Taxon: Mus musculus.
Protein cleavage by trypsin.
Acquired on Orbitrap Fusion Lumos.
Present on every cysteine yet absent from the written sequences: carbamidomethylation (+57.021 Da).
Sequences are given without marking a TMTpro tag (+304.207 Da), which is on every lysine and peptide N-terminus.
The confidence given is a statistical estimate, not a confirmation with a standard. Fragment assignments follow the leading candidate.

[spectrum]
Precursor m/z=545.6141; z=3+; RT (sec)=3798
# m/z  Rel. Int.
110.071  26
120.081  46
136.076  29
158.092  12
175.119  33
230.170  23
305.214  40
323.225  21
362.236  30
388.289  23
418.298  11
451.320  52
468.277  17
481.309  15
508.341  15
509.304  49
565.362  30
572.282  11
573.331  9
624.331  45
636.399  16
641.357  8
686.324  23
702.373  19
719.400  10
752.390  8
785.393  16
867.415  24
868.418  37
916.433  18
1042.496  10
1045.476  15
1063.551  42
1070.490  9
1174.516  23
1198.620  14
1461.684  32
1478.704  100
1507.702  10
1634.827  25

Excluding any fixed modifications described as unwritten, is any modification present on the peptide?
No, none.

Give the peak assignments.
175.119 y1
572.282 y4
686.324 y5
785.393 y6
916.433 y7
1045.476 y8
1174.516 y9
719.400 b3
1063.551 b6
158.092 y1-NH3
573.331 b2-NH3
702.373 b3-NH3
1634.827 p
120.081 imm(F)
136.076 imm(Y)
305.214 cleaved tag

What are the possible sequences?
REEMVNYFSR
Assignment confidence: high

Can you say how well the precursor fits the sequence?
The theoretical value, m/z 545.6142, yields a relative error of -0.1 ppm.

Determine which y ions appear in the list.
y1, y4, y5, y6, y7, y8 and y9.

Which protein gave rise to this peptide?
N-alpha-acetyltransferase 35, NatC auxiliary subunit (Naa35, Q6PHQ8), residues 322 to 331.

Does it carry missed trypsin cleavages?
The enzyme failed to cut after R1, giving a count of 1.